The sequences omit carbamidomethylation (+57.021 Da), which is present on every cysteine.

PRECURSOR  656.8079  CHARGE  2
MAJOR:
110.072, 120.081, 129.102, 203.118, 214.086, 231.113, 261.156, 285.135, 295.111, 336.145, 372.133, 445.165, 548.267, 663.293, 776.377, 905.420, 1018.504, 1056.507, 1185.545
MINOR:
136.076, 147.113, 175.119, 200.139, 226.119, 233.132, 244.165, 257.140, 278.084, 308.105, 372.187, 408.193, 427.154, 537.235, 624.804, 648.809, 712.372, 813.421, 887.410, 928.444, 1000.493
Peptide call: FM[Oxidation]IELDGTENK
Certainty: 99%
Lower-ranked matches: none close
Chemical formula: C56H89N13O21S
Calculated monoisotopic mass: 1311.6017 Da
Precursor error: -0.3 ppm
Share of listed intensity explained: 51%
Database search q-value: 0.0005
Species: Homo sapiens
Peak identities: 1018.504 y(9); 295.111 b(2); 120.081 F immonium; 129.102 y(1)-H2O; 905.420 y(8); 776.377 y(7); 548.267 y(5); 663.293 y(6); 261.156 y(2); 231.113 b(2)-CH4SO; 147.113 y(1); 408.193 b(3); 887.410 y(8)-H2O; 372.187 y(3)-H2O; 1000.493 y(9)-H2O; 537.235 b(4); 624.804 prec-CH4SO(2+)

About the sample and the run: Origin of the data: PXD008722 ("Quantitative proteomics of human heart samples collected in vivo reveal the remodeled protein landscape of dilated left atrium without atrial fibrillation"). Taxonomy: Homo sapiens. Sample details: material: right atrium biopsy; clinical group: mitral valve regurgitation; fraction: 7. Digestion protease: trypsin. MS/MS on Q Exactive, fragmentation by HCD.